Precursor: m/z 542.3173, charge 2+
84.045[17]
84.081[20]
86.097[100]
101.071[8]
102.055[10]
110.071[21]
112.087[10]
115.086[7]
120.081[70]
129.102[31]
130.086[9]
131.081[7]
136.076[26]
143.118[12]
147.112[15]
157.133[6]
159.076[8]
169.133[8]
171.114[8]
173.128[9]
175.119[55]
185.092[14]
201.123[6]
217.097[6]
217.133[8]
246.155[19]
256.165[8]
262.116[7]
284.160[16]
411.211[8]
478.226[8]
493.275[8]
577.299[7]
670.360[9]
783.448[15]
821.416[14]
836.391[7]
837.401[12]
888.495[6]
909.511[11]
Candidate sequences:
  [+42.0106]-AAVLQRVER | probable
Monoisotopic mass: 1082.6196 Da; Precursor mass error: +0.4 ppm; Bond coverage: 3 of 8; Source protein: Endoribonuclease LACTB2 (LACTB2, Q53H82); Location: 2-10; Organism: Homo sapiens; Neutral mass: 1082.620 Da; Stretches of unproven order: A1-A2, L4-E8
Identified fragments:
84.045 imm(E-18)
86.097 imm(L/I)
101.071 imm(Q)
102.055 imm(E)
112.087 imm(R-17)
175.119 y1
185.092 b2
256.165 a3
284.160 b3
670.360 y5-17
783.448 y6-17
909.511 b8

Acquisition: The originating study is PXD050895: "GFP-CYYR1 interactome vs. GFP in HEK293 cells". The sample comes from Homo sapiens. Sample details: strain: HEK293; material: cell lysate; extract: GFP-Trap affinity pull-down. Proteins were subjected to digestion with trypsin. Fragment spectra were generated by HCD and measured on Q Exactive HF-X.